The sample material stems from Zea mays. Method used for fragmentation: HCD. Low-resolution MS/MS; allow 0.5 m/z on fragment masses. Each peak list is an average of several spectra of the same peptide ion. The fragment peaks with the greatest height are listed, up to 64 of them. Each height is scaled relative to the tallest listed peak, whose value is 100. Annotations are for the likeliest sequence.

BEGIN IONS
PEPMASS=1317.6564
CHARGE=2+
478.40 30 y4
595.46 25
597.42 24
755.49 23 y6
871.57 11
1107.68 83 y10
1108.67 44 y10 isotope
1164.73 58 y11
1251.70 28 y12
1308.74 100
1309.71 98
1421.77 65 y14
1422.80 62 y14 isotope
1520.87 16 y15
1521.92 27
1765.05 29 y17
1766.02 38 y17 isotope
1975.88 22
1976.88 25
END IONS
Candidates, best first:
1. VNGLQM[+15.9949]PNPFVIGSGPPGTNYTVMK, probability 0.90
PTMs: oxidation on M6 | Calculated mass: 2633.2982 Da